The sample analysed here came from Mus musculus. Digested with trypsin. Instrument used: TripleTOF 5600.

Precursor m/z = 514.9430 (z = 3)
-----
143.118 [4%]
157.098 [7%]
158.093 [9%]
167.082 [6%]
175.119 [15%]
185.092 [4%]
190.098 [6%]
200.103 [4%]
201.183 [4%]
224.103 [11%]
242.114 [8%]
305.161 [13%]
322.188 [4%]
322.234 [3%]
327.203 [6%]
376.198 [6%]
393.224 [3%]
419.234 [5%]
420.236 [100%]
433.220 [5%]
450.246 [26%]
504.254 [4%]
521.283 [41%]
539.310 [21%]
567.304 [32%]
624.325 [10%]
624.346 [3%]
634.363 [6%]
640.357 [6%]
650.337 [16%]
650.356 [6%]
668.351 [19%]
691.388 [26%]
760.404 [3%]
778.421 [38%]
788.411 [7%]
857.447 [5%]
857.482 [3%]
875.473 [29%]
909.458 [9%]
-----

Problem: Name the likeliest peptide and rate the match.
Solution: {"(+304.21)-DFTPSGIAGAFR": "99%"}

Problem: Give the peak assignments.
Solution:
  175.119 y1
  322.188 y2
  393.224 y3
  450.246 y4
  521.283 y5
  634.363 y6
  691.388 y7
  778.421 y8
  875.473 y9
  420.236 b1
  567.304 b2
  668.351 b3
  909.458 b6
  158.093 y1-NH3
  305.161 y2-NH3
  376.198 y3-NH3
  433.220 y4-NH3
  504.254 y5-NH3
  760.404 y8-H2O
  650.337 b3-H2O
  539.310 a2
  640.357 a3
  157.098 int. PS-CO
  167.082 int. PS-H2O
  185.092 int. PS
  200.103 int. AGA
  224.103 int. PSG-H2O
  242.114 int. PSG

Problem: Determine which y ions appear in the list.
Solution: y1, y2, y3, y4, y5, y6, y7, y8 and y9.

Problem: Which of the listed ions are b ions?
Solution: b1, b2, b3 and b6.

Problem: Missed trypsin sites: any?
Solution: No, none.

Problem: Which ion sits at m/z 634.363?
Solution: Ion: y6. m/z: 634.363. Corresponds to the last 6 residues (IAGAFR), charge 1+.